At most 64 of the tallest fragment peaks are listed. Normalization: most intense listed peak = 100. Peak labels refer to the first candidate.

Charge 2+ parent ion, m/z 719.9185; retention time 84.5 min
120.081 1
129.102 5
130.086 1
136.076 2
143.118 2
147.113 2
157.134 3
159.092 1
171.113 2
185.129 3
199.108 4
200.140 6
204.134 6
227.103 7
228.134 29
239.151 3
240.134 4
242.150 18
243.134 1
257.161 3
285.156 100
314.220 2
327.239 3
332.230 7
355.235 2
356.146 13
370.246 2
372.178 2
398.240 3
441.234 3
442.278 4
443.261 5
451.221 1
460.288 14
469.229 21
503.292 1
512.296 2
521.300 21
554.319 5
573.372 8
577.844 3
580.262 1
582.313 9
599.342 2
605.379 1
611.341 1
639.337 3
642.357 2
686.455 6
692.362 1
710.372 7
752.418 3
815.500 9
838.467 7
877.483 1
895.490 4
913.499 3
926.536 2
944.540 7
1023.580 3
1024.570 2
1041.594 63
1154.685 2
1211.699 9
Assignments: 285.16: b3, 1041.59: y9, 228.13: b2, 469.23: internal LPEE, 521.30: y9(2+), 242.15: internal IQ, 460.29: y4, 356.15: internal PEE, 582.31: internal PEELI, 815.50: y7, 1211.70: y11, 573.37: y5, 227.10: internal PE, 710.37: internal PEELIQ, 944.54: y8, 332.23: y3, 200.14: a2, 686.46: y6, 204.13: y2, 443.26: y4-17, 129.10: y1-18, 199.11: internal PE-28, 442.28: y4-18, 398.24: b4, 257.16: a3, 577.84: y10(2+), 1023.58: y9-18, 143.12: internal IG-28, 512.30: y9-18(2+), 147.11: y1, 1154.69: y10, 171.11: internal IG, 355.24: internal LIQ, 372.18: internal EEL, 1024.57: y9-17, 370.25: a4, 926.54: y8-18, 314.22: y3-18, 130.09: y1-17, 243.13: internal EL
Putative peptide: (carb)-AIGLPEELIQKGK
Assignment confidence: very strong
Other candidates: none
Modifications: carbamylation on the N-terminus; Formula: C64H111N17O20; Calculated mass: 1437.8191 Da; Mass error: +2.3 ppm; Share of listed intensity explained: 87%; Bond coverage: 11 of 12; Protein match: Fatty acid-binding protein, liver (FABP1, P07148); Protein positions: 21-33; Observed mass: 1437.822 Da; Stretches of unproven order: A1-I2

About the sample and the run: The sample comes from Homo sapiens. Sample details: clinical group: histologically normal; time: fetal; material: liver; extract: basic reversed-phase peptide fractionation; method: basic reversed-phase fractionation, LTQ Orbitrap Elite; fraction: 24. Digest: trypsin. Fragmentation by HCD.